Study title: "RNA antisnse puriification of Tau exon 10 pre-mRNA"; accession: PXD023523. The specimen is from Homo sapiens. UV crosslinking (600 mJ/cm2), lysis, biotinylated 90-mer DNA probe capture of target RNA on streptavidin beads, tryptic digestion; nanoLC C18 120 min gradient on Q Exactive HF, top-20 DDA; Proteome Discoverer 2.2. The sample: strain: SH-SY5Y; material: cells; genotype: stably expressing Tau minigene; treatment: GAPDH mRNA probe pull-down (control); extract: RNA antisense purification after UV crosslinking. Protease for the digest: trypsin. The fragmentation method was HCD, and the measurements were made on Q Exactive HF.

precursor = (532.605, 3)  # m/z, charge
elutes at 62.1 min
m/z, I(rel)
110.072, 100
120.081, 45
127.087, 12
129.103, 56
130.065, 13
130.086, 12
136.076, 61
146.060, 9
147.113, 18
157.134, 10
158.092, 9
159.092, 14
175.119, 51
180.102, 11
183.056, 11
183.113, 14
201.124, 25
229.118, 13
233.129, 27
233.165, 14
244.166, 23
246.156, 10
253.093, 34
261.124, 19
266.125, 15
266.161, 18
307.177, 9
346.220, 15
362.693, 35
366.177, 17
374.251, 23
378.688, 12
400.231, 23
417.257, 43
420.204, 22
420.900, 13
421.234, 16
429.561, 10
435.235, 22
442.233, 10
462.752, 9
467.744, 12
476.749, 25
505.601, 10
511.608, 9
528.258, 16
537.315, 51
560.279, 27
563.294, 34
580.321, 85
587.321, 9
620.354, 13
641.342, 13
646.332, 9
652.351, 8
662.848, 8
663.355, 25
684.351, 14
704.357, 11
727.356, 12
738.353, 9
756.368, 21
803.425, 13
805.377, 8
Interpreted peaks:
110.072: imm. H
120.081: imm. F
136.076: imm. Y
158.092: y1-17
175.119: y1
201.124: a2
229.118: b2
253.093: internal-DH
266.161: internal-HK
346.220: y2
366.177: b3
378.688: b6^2
400.231: y3-17
417.257: y3
435.235: b7^2
528.258: internal-DHKF
563.294: y4-17
580.321: y4
641.342: b5
652.351: y10-64^2
663.355: y5-64
684.351: y10^2
727.356: y5
738.353: b6-18
756.368: b6
Shortlist:
#1 LDHKFDLM(ox)YAK(carb)R	fairly high
PTMs: oxidation on M8 and carbamylation on K11
Formula: C71H110N20O20S
Intensity explained: 53%